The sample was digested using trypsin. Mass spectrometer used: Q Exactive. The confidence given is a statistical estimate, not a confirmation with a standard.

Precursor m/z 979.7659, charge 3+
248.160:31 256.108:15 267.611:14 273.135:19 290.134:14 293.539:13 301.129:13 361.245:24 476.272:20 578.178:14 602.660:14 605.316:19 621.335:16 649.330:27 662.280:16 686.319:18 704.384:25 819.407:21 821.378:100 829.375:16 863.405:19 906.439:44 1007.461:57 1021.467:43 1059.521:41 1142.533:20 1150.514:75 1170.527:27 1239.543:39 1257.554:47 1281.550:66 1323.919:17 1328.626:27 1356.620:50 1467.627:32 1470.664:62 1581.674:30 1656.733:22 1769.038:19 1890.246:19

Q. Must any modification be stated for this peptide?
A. Modifications to report: none.

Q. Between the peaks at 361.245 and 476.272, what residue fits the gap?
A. The gap amounts to 115.027; the matching residue is aspartate (D) at residue mass 115.027.

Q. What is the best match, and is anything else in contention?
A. RDTYLGDWYSVNWMEDSDVEDLTK (confidence 99%)

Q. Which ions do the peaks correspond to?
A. 248.160 -> y2 | 361.245 -> y3 | 476.272 -> y4 | 605.316 -> y5 | 704.384 -> y6 | 819.407 -> y7 | 906.439 -> y8 | 1021.467 -> y9 | 1150.514 -> y10 | 1281.550 -> y11 | 1467.627 -> y12 | 1581.674 -> y13 | 649.330 -> b5 | 821.378 -> b7 | 1007.461 -> b8 | 1170.527 -> b9 | 1257.554 -> b10 | 1356.620 -> b11 | 1470.664 -> b12 | 1656.733 -> b13 | 1239.543 -> b10-H2O | 621.335 -> a5 | 1142.533 -> a9 | 1328.626 -> a11 | 273.135 -> NW-CO internal | 301.129 -> NW internal

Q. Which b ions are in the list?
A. b5, b7, b8, b9, b10, b11, b12 and b13.

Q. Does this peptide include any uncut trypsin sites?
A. The missed-cleavage count is 1, with no cut after R1.

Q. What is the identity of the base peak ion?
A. That peak, m/z 821.378, is b7: the first 7 residues (RDTYLGD), charge 1+.

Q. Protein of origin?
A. Legumain (LGMN, A0A671XDK9), residues 233 to 256.